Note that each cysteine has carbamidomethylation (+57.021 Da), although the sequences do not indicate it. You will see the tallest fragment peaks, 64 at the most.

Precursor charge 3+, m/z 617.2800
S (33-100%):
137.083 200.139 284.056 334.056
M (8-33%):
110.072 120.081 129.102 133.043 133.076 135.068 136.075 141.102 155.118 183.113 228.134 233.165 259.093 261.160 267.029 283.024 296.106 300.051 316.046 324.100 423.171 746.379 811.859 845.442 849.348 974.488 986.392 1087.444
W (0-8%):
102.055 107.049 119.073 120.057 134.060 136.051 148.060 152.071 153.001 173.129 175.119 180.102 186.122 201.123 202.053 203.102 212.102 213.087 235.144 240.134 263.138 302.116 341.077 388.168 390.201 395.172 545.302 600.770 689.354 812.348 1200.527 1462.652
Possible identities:
  NICYVITHGEEKEEE | almost certain, 99%
Chemical formula: C78H120N20O30S
Precursor mass error: -1.0 ppm
Matched intensity: 33%
Bonds covered: 7 of 14
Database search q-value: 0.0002
Precursor neutral mass: 1848.818 Da
Order not shown by the fragments: N1-I2, Y4-V5, G9-E14
Ions assigned: imm E at 102.055, imm H at 110.072, imm C(cam) at 133.043, imm Y at 136.075, y1 at 148.060, a2 at 200.139, b2 at 228.134, y2-H2O at 259.093, b3 at 388.168, int(CYV) at 423.171, y10^2 at 600.770, y13^2 at 811.859, y7 at 849.348, y8 at 986.392, y9 at 1087.444, y10 at 1200.527, y12 at 1462.652

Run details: The origin of the sample is Danio rerio. Protein digestion was performed with trypsin. Instrument | Q Exactive. Fragments with a clear isotope pattern were recalculated as singly charged ions.